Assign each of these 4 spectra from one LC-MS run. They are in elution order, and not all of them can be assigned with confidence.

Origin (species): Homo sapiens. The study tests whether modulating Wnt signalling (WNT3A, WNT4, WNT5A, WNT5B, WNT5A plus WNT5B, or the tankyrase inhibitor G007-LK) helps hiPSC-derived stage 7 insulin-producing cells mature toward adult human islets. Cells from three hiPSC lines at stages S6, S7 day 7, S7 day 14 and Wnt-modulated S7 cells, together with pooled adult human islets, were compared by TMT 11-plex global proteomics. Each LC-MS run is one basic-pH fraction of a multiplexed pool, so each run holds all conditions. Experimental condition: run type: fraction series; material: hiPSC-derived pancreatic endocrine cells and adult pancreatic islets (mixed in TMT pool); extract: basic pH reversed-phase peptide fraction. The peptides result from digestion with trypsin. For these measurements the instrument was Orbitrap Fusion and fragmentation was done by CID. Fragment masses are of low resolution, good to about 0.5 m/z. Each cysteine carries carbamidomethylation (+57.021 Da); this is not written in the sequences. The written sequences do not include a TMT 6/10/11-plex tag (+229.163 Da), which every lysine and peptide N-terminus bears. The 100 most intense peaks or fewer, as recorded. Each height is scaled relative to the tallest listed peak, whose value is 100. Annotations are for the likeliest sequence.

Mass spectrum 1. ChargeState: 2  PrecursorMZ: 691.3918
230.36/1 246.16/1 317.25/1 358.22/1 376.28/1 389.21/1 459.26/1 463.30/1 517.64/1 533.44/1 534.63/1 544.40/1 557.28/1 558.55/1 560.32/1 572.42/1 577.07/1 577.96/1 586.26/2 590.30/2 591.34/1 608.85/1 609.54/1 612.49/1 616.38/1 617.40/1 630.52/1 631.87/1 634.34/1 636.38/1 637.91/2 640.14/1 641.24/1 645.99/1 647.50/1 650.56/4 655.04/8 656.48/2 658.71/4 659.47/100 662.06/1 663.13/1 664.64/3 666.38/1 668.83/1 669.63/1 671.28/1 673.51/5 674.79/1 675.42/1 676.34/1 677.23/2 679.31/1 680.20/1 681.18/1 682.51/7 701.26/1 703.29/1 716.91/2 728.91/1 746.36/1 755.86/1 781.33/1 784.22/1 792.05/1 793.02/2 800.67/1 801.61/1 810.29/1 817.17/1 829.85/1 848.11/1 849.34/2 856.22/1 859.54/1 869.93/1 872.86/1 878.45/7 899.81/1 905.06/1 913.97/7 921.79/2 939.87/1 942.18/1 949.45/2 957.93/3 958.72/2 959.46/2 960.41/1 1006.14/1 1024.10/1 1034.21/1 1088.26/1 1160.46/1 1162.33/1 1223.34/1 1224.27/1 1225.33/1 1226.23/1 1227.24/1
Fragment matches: a5 (673.51); prec-H2O(2+) (682.51)
Potential peptides:
1. GATIEM[Oxidation]ASK, probability 90%
Modifications: oxidation on M6; Theoretical neutral mass: 1380.7688 Da; Measured neutral mass: 1380.769 Da

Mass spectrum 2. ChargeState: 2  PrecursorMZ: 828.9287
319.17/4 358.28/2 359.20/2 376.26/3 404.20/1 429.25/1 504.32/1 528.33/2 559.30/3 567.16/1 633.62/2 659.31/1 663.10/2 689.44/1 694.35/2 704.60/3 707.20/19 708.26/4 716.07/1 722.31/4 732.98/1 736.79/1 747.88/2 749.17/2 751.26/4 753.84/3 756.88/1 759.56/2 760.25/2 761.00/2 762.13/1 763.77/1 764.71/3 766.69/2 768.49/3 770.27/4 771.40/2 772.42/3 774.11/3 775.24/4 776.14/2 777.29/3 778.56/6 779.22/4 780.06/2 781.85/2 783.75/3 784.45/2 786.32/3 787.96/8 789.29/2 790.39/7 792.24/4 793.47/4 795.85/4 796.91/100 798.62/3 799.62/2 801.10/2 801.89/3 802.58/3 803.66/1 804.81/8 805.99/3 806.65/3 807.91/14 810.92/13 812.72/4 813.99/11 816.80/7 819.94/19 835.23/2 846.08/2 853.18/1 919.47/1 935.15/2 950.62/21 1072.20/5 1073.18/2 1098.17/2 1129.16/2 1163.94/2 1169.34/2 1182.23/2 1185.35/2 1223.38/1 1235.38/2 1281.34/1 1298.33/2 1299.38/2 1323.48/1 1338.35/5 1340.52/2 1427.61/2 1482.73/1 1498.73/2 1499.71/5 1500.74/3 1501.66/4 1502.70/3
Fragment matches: y1 +K (376.26); y4 +MSQ (722.31); b5-H2O (770.27); prec-H2O(2+) (819.94)
Potential peptides:
1. QAVMEM[Oxidation]MSQK, probability 55%
2. QAVMEMM[Oxidation]SQK, probability 20%
3. QAVM[Oxidation]EMMSQK, probability 10%
Localization is not certain.
Measured neutral mass: 1655.843 Da

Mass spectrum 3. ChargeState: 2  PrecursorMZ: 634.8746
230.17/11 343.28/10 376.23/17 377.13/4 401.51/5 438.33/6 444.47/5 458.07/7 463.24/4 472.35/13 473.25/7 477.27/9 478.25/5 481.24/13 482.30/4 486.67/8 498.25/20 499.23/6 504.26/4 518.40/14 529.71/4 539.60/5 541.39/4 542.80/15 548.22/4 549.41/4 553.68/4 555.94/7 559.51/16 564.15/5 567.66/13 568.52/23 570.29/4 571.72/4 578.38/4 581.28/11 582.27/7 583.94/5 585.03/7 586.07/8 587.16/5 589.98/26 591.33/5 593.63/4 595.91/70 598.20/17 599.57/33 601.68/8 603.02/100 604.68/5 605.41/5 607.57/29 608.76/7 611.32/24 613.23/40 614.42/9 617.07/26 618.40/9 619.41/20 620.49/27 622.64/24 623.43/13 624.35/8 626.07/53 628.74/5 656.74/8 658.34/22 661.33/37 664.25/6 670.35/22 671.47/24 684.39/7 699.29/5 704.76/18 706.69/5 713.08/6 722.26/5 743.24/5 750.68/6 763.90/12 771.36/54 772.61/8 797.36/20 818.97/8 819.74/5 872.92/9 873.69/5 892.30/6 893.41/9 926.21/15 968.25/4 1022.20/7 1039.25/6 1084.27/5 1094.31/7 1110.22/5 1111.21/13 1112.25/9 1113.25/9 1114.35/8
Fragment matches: y4 (498.25); y5 +L (611.32); y7 +SV (797.36); b1 +L (343.28); b2 +E (472.35); b4 +SV (658.34); b5 +L (771.36); prec-H2O(2+) (626.07); y4 isotope (499.23)
Potential peptides:
1. LESVLPPER, probability 99%
Modifications: only the fixed ones; Theoretical neutral mass: 1267.7339 Da; Measured neutral mass: 1267.735 Da

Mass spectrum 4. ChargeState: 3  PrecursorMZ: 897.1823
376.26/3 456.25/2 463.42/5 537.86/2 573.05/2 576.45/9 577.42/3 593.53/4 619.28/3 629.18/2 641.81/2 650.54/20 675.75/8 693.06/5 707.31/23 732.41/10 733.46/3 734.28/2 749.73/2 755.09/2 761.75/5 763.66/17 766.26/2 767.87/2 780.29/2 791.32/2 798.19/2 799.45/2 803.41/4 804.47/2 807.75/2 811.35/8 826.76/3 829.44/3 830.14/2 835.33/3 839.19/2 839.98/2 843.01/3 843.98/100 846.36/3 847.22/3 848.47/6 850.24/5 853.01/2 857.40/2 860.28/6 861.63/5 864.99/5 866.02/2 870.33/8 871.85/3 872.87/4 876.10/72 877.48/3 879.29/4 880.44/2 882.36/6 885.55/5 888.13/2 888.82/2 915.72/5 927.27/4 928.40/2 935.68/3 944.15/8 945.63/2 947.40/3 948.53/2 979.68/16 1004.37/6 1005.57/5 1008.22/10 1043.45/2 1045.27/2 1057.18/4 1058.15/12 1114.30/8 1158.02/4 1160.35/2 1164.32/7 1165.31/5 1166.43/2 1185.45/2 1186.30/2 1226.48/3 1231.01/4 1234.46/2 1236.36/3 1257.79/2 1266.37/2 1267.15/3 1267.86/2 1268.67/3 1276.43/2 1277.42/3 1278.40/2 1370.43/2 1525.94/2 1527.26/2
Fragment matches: y1 +K (376.26); y3 +IS (576.45); y5 +GV (732.41); y6 +A (803.41); y7 +G (860.28); y8 +S (947.40); y9 +G (1004.37); b7(2+) (650.54); b8(2+) +L (707.31); b9(2+) +L (763.66); b11(2+) +CG (871.85); b13(2+) +SG (944.15); b14(2+) +A (979.68); b15(2+) +G (1008.22); y3 isotope (577.42); y5 isotope (733.46); y6 isotope (804.47); y8 isotope (948.53); y9 isotope (1005.57)
Potential peptides:
1. KNENLQNLLCGSGAGVISK, probability 99%
Modifications: only the fixed ones; Theoretical neutral mass: 2688.5201 Da; Measured neutral mass: 2688.525 Da